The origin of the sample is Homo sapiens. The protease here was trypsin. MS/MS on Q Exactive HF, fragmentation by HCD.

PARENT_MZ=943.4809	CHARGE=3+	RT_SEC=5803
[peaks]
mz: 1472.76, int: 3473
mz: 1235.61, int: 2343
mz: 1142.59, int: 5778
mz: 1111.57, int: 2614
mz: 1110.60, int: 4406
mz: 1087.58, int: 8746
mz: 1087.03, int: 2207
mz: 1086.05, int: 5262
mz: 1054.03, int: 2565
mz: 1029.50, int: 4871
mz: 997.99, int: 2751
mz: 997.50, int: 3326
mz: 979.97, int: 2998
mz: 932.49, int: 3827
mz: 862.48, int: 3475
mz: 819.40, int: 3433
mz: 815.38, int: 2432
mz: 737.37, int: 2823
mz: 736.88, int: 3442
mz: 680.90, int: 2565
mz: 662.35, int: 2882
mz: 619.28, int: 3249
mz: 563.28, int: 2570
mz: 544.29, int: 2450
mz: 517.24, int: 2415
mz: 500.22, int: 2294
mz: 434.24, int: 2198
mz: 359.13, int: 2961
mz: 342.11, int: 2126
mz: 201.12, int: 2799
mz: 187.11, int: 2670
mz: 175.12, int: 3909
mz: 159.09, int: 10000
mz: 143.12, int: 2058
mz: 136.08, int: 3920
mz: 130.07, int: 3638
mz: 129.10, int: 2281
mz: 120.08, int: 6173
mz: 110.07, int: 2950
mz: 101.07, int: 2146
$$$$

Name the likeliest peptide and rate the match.
WGDSVLLVDLTHEEM[Oxidation]PQSIVEATSR - 90%

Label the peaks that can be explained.
101.07 = imm(Q); 110.07 = imm(H); 159.09 = imm(W); 175.12 = y1; 187.11 = SV internal; 201.12 = SI internal; 359.13 = b3; 434.24 = y4; 544.29 = y10++; 563.28 = y5; 662.35 = y6; 815.38 = y14++; 862.48 = y8; 979.97 = y17++; 997.50 = y18-CH4SO++; 1029.50 = y18++; 1054.03 = y19-CH4SO++; 1086.05 = y19++; 1087.58 = y10; 1142.59 = y20++; 1235.61 = y22++

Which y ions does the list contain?
y1, y4, y5, y6, y8, y10, y14, y17, y18, y19, y20 and y22.

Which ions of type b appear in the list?
b3.

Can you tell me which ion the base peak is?
The peak at m/z 159.09 is the ion imm(W), which here means the immonium ion of tryptophan.

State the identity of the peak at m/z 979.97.
m/z 979.97 = y17++; the last 17 residues (DLTHEEMPQSIVEATSR), charge 2+.